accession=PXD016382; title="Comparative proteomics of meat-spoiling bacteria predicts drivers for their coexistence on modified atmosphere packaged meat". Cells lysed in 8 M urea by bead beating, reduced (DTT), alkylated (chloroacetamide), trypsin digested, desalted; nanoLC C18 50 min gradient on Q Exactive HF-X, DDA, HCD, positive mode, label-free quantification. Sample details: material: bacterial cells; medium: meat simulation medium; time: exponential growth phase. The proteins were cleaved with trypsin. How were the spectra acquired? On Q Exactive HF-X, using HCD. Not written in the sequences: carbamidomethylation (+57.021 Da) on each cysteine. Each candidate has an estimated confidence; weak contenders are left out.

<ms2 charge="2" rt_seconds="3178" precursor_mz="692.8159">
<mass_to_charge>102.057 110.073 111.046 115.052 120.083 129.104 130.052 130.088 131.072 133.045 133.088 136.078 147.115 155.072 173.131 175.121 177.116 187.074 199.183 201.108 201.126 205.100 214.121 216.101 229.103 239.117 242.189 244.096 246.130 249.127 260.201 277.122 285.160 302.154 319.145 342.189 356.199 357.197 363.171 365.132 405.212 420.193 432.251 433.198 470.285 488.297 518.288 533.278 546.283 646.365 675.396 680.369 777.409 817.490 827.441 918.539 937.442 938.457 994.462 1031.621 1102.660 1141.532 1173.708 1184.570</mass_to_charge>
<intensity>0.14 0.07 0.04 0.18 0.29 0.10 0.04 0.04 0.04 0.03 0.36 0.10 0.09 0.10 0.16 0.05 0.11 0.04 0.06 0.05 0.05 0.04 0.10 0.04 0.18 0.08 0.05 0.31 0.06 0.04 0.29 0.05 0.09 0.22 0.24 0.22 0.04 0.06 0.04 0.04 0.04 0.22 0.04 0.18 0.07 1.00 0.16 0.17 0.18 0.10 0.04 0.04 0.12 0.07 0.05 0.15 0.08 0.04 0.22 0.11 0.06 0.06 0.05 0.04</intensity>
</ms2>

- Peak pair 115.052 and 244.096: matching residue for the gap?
  Delta = 129.044; match: glutamate (E) (residue mass 129.043).

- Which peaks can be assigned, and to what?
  [(319.145, "y2"), (420.193, "y3"), (533.278, "y4"), (646.365, "y5"), (777.409, "y6"), (937.442, "y7"), (994.462, "y8"), (1141.532, "y9"), (115.052, "b2"), (244.096, "b3"), (216.101, "a3"), (365.132, "int. FGC"), (102.057, "Imm-E"), (110.073, "Imm-H"), (120.083, "Imm-F"), (133.045, "Imm-C(cam)"), (136.078, "Imm-Y")]

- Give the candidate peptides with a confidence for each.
  GGEFGCMIITHY (almost certain, 99%)

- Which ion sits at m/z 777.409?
  The signal at m/z 777.409 is annotated y6: the last 6 residues (MIITHY), charge 1+.